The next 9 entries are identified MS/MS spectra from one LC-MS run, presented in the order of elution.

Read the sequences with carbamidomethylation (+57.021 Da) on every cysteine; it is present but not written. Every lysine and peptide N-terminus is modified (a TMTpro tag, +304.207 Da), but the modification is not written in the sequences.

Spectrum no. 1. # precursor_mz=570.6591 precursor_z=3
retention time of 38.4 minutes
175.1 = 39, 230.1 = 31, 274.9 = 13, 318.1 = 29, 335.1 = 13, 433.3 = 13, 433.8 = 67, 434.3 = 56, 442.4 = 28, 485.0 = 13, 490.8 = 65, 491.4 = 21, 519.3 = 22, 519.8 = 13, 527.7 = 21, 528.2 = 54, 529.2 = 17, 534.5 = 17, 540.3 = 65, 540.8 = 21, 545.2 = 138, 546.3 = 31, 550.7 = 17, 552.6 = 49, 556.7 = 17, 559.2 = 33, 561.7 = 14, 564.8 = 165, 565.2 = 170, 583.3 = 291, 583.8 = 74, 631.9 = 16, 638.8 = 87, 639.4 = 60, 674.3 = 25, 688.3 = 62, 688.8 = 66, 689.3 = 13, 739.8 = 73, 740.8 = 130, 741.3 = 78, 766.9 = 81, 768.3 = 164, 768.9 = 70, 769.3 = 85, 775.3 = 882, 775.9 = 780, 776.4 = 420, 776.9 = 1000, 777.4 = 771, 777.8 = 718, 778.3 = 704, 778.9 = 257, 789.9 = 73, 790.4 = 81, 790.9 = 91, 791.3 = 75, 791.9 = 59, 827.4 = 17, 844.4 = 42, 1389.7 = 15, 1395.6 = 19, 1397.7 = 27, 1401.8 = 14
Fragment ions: {"175.1": "y1+ +R", "545.2": "y4+ +PIC", "844.4": "y7+ +NGQ", "638.8": "y8++ +K", "434.3": "b1+ +E", "433.8": "b2++ +K", "490.8": "b3++ +N", "519.3": "b4++ +G", "583.3": "b5++ +Q", "688.3": "b7++ +PI", "768.3": "b8++ +C", "318.1": "y2-NH3+", "528.2": "y4-NH3+", "564.8": "p-H2O+++", "529.2": "y4-NH3+ isotope", "546.3": "y4+ isotope"}
Candidate peptides:
- EKNGQPICR	fairly confident
Formula: C60[13C]14H126N18[15N]4O21S; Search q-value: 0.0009

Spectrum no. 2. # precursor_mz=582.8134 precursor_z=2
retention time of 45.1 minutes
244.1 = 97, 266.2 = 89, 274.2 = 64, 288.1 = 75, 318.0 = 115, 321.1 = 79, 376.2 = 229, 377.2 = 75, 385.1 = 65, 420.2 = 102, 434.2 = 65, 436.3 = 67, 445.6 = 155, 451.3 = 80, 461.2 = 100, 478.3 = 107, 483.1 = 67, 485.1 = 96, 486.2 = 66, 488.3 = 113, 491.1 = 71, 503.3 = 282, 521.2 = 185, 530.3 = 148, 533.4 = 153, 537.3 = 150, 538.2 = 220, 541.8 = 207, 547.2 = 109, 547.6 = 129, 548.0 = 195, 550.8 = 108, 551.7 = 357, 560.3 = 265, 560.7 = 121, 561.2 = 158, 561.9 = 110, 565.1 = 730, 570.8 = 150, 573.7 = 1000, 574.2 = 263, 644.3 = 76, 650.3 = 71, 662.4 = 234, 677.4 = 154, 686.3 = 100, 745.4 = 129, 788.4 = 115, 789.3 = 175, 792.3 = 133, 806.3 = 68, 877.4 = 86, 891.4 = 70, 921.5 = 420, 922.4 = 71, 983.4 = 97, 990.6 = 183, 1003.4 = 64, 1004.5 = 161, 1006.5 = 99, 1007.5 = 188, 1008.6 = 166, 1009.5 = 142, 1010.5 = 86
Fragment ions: {"288.1": "y2+ +LR", "488.3": "y4+ +EA", "745.4": "y7+ +AAD", "420.2": "b1+ +D", "491.1": "b2+ +A", "677.4": "b4+ +AD", "806.3": "b5+ +E", "877.4": "b6+ +A", "990.6": "b7+ +L", "788.4": "b5-H2O+", "573.7": "p-H2O++"}
Candidate peptides:
- DAADEALR	confident
Formula: C42[13C]7H82N12[15N]2O18; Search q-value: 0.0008

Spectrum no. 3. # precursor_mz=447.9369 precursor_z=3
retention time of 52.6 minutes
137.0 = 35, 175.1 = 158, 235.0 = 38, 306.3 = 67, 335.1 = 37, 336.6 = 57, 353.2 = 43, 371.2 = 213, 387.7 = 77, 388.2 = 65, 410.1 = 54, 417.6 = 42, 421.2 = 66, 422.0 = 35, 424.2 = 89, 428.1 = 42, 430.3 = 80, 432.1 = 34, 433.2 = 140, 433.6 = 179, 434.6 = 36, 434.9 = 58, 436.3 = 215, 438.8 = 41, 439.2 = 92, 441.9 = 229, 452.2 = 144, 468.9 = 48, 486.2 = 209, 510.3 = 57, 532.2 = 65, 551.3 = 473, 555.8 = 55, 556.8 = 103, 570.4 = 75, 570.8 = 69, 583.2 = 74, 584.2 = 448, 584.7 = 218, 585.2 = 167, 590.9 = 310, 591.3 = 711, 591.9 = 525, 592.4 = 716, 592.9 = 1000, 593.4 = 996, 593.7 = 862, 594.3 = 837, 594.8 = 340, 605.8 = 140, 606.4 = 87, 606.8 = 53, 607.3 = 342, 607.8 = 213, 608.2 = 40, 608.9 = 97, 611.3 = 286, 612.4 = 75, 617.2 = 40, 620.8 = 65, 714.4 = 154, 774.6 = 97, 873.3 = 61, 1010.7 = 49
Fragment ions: {"175.1": "y1+ +R", "371.2": "y3+ +PV", "452.2": "b1+ +F", "551.3": "b2+ +V", "714.4": "b3+ +Y", "486.2": "b5++ +TR", "584.2": "b7++ +PV", "353.2": "y3-H2O+", "510.3": "y4-NH3+", "611.3": "y5-NH3+", "424.2": "a1+", "441.9": "p-H2O+++", "612.4": "y5-NH3+ isotope"}
Candidate peptides:
- FVYTRPVR	fairly confident
Formula: C57[13C]7H101N15[15N]2O14; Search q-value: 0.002

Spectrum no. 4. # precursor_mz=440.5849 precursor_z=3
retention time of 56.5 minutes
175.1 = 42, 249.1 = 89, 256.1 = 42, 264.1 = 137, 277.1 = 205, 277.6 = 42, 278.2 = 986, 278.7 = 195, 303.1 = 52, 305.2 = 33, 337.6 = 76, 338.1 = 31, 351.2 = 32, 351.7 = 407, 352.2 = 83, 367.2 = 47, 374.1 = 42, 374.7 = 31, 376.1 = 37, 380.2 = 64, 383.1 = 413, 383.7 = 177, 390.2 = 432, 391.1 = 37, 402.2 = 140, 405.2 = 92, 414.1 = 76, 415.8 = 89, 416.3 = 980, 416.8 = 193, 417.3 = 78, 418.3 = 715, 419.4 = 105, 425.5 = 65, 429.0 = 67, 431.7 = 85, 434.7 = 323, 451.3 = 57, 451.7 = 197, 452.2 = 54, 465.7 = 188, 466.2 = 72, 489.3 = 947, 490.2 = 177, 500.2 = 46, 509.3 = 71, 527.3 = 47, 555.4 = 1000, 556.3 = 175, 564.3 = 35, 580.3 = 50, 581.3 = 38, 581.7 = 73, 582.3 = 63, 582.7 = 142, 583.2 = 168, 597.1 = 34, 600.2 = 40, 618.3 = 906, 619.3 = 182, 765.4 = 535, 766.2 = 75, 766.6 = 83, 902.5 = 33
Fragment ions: {"175.1": "y1+ +R", "390.2": "y3+ +SQ", "489.3": "y4+ +V", "618.3": "y5+ +E", "765.4": "y6+ +F", "383.1": "y6++", "902.5": "y7+ +H", "451.7": "y7++", "418.3": "b1+ +I", "555.4": "b2+ +H", "278.2": "b2++", "351.7": "b3++ +F", "416.3": "b4++ +E", "465.7": "b5++ +V", "509.3": "b6++ +S", "527.3": "a2+", "434.7": "p-H2O+++", "391.1": "y3+ isotope", "419.4": "b1+ isotope", "490.2": "y4+ isotope", "556.3": "b2+ isotope", "619.3": "y5+ isotope", "766.2": "y6+ isotope"}
Candidate peptides:
- IHFEVSQR	confident
Formula: C53[13C]7H95N15[15N]2O16; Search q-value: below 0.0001

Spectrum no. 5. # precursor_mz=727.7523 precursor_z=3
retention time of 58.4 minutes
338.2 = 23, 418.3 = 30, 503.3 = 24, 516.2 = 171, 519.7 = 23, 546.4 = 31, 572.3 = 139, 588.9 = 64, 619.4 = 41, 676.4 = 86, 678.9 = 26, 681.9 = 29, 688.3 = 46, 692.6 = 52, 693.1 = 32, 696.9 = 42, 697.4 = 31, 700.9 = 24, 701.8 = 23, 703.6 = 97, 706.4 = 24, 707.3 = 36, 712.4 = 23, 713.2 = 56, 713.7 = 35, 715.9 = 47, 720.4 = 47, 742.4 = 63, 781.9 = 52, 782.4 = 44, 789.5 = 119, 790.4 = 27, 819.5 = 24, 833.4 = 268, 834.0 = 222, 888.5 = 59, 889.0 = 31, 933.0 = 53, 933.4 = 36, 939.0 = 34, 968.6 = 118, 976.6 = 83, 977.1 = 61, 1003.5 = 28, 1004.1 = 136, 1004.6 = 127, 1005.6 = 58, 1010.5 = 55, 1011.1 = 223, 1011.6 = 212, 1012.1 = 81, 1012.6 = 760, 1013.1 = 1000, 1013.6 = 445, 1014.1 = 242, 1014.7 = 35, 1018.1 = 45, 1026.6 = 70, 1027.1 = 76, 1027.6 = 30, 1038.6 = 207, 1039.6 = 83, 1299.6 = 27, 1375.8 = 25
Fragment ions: {"742.4": "y8+", "1038.6": "y12+", "519.7": "y12++", "696.9": "y15++ +PTR", "781.9": "y17++ +GL", "619.4": "b3+ +TNV", "676.4": "b4+ +G", "789.5": "b5+ +L", "572.3": "b8++ +PTR", "720.4": "b12++", "933.0": "b17++", "968.6": "b18++ +A", "1004.1": "b19++ +A", "503.3": "b2-NH3+", "790.4": "b5+ isotope", "1039.6": "y12+ isotope"}
Candidate peptides:
- TNVGLPTRPGAAPIGSAAAR	fairly confident
Formula: C88[13C]7H162N28[15N]2O28; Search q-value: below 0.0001

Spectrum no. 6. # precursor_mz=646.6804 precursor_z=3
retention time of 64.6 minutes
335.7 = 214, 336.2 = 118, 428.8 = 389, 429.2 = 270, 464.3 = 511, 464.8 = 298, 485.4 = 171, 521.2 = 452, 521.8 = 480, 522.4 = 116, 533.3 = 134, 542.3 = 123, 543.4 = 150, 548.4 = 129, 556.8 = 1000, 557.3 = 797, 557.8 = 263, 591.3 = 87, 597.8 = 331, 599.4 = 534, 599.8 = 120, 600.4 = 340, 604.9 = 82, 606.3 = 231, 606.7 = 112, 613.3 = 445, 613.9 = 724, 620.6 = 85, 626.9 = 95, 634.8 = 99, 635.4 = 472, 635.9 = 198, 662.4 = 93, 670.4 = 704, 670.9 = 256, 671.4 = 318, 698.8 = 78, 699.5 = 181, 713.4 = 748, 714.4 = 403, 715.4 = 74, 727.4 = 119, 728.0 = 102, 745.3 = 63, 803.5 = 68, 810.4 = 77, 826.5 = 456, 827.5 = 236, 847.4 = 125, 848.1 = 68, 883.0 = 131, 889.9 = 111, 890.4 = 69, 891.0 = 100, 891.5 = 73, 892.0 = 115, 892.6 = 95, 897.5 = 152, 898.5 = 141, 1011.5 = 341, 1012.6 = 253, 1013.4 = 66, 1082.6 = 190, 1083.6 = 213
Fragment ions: {"485.4": "y5+", "542.3": "y6+ +G", "599.4": "y7+ +G", "713.4": "y8+ +N", "826.5": "y9+ +L", "897.5": "y10+ +A", "1011.5": "y11+ +N", "1082.6": "y12+ +A", "634.8": "y13++ +W", "533.3": "b2+ +VE", "335.7": "b3++ +H", "428.8": "b4++ +W", "464.3": "b5++ +A", "521.2": "b6++ +N", "556.8": "b7++ +A", "613.3": "b8++ +L", "698.8": "b10++ +NG", "727.4": "b11++ +G", "847.4": "b14++ +PAA", "670.4": "b3+ or b9++", "714.4": "y8+ isotope", "827.5": "y9+ isotope", "1012.6": "y11+ isotope"}
Candidate peptides:
- VEHWANALNGGPAAAR	confident
Formula: C79[13C]7H133N25[15N]2O24; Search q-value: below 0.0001

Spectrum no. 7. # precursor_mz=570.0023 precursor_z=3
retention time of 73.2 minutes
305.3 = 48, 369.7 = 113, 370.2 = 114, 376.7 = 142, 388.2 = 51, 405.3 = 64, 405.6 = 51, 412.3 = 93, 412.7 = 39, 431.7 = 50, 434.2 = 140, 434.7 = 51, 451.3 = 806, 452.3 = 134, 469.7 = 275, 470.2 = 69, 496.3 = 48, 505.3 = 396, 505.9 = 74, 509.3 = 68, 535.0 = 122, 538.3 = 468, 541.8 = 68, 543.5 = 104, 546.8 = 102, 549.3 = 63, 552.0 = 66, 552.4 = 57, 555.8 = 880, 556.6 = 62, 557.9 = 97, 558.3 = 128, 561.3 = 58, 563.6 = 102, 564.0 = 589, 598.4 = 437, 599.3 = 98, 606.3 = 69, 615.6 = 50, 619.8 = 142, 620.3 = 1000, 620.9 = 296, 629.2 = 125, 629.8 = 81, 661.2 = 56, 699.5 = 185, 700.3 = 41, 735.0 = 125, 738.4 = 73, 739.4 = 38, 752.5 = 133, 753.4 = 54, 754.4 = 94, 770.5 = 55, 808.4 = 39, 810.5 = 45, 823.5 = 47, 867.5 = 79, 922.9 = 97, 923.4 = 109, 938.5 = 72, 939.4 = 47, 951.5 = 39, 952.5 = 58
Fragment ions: {"451.3": "y1+ +K", "598.4": "y2+ +F", "699.5": "y3+ +T", "770.5": "y4+ +A", "541.8": "y8++", "754.4": "b5+", "867.5": "b6+ +L", "938.5": "b7+ +A", "469.7": "b7++", "505.3": "b8++ +A", "555.8": "b9++ +T", "629.2": "b10++ +F", "752.5": "y4-H2O+", "546.8": "b9-H2O++", "620.3": "b10-H2O++", "434.2": "b6++ or y1-NH3+", "564.0": "p-H2O+++", "452.3": "y1+ isotope", "599.3": "y2+ isotope", "700.3": "y3+ isotope", "939.4": "b7+ isotope"}
Candidate peptides:
- TYGAGLAATFK	confident
Formula: C67[13C]14H128N14[15N]4O21; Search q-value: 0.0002

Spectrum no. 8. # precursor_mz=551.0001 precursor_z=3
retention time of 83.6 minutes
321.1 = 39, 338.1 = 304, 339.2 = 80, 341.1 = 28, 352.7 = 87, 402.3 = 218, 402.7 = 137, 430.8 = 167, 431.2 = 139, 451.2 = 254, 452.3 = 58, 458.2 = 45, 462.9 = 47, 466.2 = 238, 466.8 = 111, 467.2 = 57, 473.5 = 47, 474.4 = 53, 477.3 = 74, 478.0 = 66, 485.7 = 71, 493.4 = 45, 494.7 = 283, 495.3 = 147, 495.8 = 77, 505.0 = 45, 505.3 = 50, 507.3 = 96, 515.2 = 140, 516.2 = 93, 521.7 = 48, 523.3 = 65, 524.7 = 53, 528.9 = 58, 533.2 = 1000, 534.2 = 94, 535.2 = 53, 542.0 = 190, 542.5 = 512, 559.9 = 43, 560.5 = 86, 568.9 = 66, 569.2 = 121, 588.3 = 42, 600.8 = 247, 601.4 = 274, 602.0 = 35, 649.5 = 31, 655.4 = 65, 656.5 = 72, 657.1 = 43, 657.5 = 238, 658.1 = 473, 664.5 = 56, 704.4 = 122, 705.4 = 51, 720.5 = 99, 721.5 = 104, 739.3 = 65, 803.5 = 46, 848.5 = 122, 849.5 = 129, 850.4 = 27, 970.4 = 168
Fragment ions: {"338.1": "y2+ +YR", "451.2": "y3+ +L", "720.5": "y6+ +GLV", "848.5": "y8+ +GA", "474.4": "y9++ +V", "704.4": "b4+", "803.5": "b5+ +V", "430.8": "b6++ +G", "466.2": "b7++ +A", "494.7": "b8++ +G", "600.8": "b10++ +LV", "657.5": "b11++ +L", "321.1": "y2-NH3+", "533.2": "y4-NH3+", "542.5": "b9-H2O++", "452.3": "y3+ isotope", "534.2": "y4-NH3+ isotope", "705.4": "b4+ isotope"}
Candidate peptides:
- TGQLVGAGLVLYR	confident
Formula: C69[13C]7H128N18[15N]2O20; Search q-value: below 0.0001

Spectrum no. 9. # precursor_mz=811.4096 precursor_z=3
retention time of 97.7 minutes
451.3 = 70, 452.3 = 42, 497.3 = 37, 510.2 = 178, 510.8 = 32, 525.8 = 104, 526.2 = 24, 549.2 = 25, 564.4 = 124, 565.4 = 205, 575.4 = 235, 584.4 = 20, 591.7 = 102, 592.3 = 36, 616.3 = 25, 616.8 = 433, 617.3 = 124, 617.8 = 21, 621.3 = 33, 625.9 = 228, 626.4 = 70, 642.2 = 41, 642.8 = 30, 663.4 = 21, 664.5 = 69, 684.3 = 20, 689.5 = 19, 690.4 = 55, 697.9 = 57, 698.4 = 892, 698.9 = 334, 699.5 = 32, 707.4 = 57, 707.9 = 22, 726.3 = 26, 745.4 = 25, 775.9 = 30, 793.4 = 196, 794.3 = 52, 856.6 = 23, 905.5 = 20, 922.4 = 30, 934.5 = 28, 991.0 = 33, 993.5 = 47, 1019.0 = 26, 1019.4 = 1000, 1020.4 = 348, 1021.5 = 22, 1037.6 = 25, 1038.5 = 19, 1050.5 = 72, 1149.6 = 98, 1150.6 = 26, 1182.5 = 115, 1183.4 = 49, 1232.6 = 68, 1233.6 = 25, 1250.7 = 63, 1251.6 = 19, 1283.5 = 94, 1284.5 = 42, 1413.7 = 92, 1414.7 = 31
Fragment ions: {"549.2": "y4+", "922.4": "y7+ +EPF", "1019.4": "y8+ +P", "510.2": "y8++", "1182.5": "y9+ +Y", "591.7": "y9++", "1283.5": "y10+ +T", "642.2": "y10++", "993.5": "b6+", "1050.5": "b7+ +G", "525.8": "b7++", "1149.6": "b8+ +V", "575.4": "b8++", "1250.7": "b9+ +T", "625.9": "b9++", "1413.7": "b10+ +Y", "707.4": "b10++", "775.9": "y13-H2O++", "1232.6": "b9-H2O+", "616.8": "b9-H2O++", "698.4": "b10-H2O++", "991.0": "b15-H2O++", "793.4": "y6+ or b4+", "1020.4": "y8+ isotope", "1150.6": "b8+ isotope", "1183.4": "y9+ isotope", "1233.6": "b9-H2O+ isotope", "1251.6": "b9+ isotope", "1284.5": "y10+ isotope", "1414.7": "b10+ isotope"}
Candidate peptides:
- LLFDAEGVTYPEPFDMQR	fairly confident
Formula: C105[13C]7H167N23[15N]2O33S; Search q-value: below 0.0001

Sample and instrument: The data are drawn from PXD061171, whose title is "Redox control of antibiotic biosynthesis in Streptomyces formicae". The biological material was derived from Streptomyces formicae. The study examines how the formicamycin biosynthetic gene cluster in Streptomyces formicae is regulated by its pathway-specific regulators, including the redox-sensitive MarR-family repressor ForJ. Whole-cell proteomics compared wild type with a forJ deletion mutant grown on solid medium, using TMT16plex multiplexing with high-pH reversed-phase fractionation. Conditions of this sample: material: whole-cell biomass; medium: SFM agar; time: 5 days growth. Cleavage enzyme: trypsin. Recorded with CID fragmentation (instrument: Orbitrap Eclipse). Expect fragment mass errors of up to 0.5 m/z.